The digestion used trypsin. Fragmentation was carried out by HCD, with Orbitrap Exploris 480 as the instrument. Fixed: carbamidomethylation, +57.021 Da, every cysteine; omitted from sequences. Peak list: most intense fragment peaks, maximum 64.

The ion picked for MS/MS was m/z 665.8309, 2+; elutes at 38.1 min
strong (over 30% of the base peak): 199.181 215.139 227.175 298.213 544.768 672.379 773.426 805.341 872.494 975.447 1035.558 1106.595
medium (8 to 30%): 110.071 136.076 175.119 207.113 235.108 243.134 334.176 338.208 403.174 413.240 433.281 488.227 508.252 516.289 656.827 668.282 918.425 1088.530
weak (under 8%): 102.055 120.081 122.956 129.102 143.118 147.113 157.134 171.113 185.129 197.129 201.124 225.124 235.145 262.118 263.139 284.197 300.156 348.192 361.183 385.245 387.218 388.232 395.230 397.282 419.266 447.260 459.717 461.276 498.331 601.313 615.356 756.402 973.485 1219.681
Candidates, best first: {"EILGIHCFGER": "very strong, 99%"}
Modified residues: only the fixed ones
Backbone bonds with an ion: 9 of 10
Order taken from the database: G9-E10
Peak labels: {"215.139": "a2", "805.341": "y6", "975.447": "y8", "544.768": "y9++", "668.282": "y5", "403.174": "y6++", "243.134": "b2", "656.827": "p-H2O++", "1088.530": "y9", "488.227": "y8++", "175.119": "y1", "110.071": "imm H", "413.240": "b4", "918.425": "y7", "508.252": "y4", "338.208": "b3-H2O", "395.230": "b4-H2O", "225.124": "b2-H2O", "361.183": "y3", "120.081": "imm F", "459.717": "y7++", "601.313": "y10++", "102.055": "a1", "284.197": "ILG internal", "385.245": "a4", "397.282": "ILGI internal"}